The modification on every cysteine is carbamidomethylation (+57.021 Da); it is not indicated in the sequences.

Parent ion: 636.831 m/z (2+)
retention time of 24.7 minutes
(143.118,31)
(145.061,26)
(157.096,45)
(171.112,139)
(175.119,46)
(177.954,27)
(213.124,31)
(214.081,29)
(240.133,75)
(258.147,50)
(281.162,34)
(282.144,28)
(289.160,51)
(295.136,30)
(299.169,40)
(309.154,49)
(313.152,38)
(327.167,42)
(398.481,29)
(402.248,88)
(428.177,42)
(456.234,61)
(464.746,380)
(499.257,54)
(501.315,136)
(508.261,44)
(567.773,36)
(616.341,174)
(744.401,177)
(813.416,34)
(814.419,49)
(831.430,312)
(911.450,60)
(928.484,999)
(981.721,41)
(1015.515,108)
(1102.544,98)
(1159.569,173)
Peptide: LGSSPSQDVLNR
Confidence: 0.99
Mods: none
Molecular formula: C52H89N17O20
Theoretical neutral mass: 1271.6470 Da
Matched intensity: 88%
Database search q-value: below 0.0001
Protein match: Uridine kinase (URK1, P27515)
Interpreted peaks: a2 = 143.12; internal GS = 145.06; b2 = 171.11; y1 = 175.12; b3-H2O = 240.13; b3 = 258.15; y2 = 289.16; internal PSQ = 313.15; b4-H2O = 327.17; y3 = 402.25; internal PSQD = 428.18; y8-NH3++ = 456.23; y8++ = 464.75; y9-H2O++ = 499.26; y4 = 501.32; y9++ = 508.26; y5 = 616.34; y6 = 744.40; y7-H2O = 813.42; y7 = 831.43; y8-NH3 = 911.45; y8 = 928.48; y9 = 1015.52; y10 = 1102.54; y11 = 1159.57

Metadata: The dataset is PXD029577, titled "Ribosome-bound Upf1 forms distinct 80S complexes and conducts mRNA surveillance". Origin (species): Saccharomyces cerevisiae. Conditions of this sample: method: Orbitrap Fusion Lumos, C-terminal FLAG tag dataset. Enzymatic digestion was performed using trypsin.